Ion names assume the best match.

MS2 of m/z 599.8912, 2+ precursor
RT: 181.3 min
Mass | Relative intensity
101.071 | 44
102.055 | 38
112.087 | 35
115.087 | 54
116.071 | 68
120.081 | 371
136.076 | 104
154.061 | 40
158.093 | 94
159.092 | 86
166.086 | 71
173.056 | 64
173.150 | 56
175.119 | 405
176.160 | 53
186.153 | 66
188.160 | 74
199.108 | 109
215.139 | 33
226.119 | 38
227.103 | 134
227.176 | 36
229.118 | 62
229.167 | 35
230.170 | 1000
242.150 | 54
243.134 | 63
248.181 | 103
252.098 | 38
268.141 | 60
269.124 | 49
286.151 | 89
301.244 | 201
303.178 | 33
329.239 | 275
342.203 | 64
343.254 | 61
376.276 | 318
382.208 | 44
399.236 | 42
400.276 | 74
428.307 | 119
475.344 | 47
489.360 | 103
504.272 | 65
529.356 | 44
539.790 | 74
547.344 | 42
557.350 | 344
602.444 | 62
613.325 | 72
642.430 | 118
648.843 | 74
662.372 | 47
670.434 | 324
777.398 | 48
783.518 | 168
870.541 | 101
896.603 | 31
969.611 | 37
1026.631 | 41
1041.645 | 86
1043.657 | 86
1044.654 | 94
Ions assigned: 175.119 y1, 303.178 y2, 642.430 y5, 870.541 y7, 329.239 b1, 428.307 b2, 557.350 b3, 670.434 b4, 783.518 b5, 896.603 b6, 158.093 y1-NH3, 286.151 y2-NH3, 399.236 y3-NH3, 301.244 a1, 529.356 a3, 342.203 int VEL, 101.071 immonium Q, 102.055 immonium E, 112.087 immonium R-NH3, 230.170 whole tag
Interpretation: [+229.1629]-VVELLLQR
Match probability: 99%
Modifications: a TMT 6/10/11-plex tag on the N-terminus; Theoretical neutral mass: 1197.7648 Da; Bonds covered: 7 of 7; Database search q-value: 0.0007; Precursor neutral mass: 1197.768 Da; Residues the ladder does not order: none

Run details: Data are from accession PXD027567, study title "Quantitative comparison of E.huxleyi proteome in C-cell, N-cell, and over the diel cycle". The sample was taken from Emiliania huxleyi. Proteolysis was carried out with trypsin. Instrument: Q Exactive HF; fragmentation: HCD.